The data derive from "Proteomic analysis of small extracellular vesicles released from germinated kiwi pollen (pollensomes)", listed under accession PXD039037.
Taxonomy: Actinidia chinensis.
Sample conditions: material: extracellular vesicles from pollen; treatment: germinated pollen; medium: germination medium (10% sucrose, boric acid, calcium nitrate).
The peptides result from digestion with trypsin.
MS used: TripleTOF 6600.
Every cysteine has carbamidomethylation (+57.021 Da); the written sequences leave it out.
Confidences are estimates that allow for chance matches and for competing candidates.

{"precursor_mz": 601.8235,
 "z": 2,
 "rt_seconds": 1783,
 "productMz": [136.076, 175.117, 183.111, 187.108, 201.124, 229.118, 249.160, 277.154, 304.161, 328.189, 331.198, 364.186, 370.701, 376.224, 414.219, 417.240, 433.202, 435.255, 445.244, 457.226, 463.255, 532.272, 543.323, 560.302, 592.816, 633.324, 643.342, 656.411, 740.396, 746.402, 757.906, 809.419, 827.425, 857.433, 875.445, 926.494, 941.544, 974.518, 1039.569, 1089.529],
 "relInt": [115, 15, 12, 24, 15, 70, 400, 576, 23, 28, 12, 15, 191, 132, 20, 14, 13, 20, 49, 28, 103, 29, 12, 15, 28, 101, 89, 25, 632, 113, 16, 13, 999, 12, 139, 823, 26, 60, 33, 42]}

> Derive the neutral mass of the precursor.
By the relation M = (m/z − 1.00728) × 2, M is 1201.632 Da.

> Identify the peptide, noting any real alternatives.
YLVSPPEIER
Conf.: 0.99
Not ruled out: n/a

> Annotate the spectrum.
175.117: y1, 304.161: y2, 417.240: y3, 643.342: y5, 740.396: y6, 370.701: y6(2+), 827.425: y7, 414.219: y7(2+), 926.494: y8, 1039.569: y9, 277.154: b2, 376.224: b3, 463.255: b4, 560.302: b5, 809.419: y7-18, 445.244: b4-18, 249.160: a2, 592.816: prec-18(2+), 187.108: internal-VS, 136.076: Y immonium

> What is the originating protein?
phosphoglycerate mutase (2,3-diphosphoglycerate-independent) (CEY00_Acc01914, A0A2R6RXR4), residues 331 to 340; it is shared, with other genes numbering 1.